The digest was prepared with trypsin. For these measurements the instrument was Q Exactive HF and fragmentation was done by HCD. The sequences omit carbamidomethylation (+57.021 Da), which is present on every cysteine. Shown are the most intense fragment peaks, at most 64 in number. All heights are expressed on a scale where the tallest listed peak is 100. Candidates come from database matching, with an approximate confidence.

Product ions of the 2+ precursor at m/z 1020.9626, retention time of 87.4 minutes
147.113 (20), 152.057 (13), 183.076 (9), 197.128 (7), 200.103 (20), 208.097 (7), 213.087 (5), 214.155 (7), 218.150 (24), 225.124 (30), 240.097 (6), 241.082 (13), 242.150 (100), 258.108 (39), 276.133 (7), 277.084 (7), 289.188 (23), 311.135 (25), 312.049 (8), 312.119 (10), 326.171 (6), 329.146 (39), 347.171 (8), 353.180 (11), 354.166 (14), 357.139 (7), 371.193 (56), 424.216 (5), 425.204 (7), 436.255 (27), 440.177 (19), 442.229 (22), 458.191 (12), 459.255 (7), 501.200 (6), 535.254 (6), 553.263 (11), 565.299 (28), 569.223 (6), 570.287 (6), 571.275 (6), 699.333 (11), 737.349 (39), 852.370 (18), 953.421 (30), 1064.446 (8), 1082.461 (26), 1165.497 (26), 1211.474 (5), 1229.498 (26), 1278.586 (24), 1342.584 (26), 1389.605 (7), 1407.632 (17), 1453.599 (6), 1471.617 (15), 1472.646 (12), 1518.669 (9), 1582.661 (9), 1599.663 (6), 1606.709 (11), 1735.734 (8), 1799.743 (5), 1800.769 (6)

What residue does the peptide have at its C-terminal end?
Lysine, written K.

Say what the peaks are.
- y1 +K, 147.113
- y2 +A, 218.150
- y3 +A, 289.188
- y4 +F, 436.255
- y5 +E, 565.299
- y7 +GD, 737.349
- y8 +D, 852.370
- y9 +T, 953.421
- y10 +E, 1082.461
- y11 +M(ox), 1229.498
- y12 +L, 1342.584
- y13 +E, 1471.617
- b2 +LQ, 242.150
- b3 +E, 371.193
- b4 +A, 442.229
- b5 +Q, 570.287
- b6 +E, 699.333
- y10-H2O, 1064.446
- y11-CH4SO, 1165.497
- y12-CH4SO, 1278.586
- y13-CH4SO, 1407.632
- y14-NH3, 1582.661
- b2-NH3, 225.124
- b3-H2O, 353.180
- b3-NH3, 354.166
- b4-H2O, 424.216
- b4-NH3, 425.204
- b5-NH3, 553.263
- a2, 214.155
- int. AQ, 200.103
- int. QE-H2O, 240.097
- int. QE, 258.108
- int. M(ox)E, 277.084
- int. QEA-H2O, 311.135
- int. QEA, 329.146
- int. EAQE, 458.191

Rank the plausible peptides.
LQEAQELM(ox)ETDGDEFAAK
Estimated confidence: near certain, 99%

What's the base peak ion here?
Assignment for m/z 242.150: b2, i.e. the first 2 residues (LQ), charge 1+.

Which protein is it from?
Nucleolar GTP-binding protein 1 (nog-1, O44411, Caenorhabditis elegans), residues 395 to 412.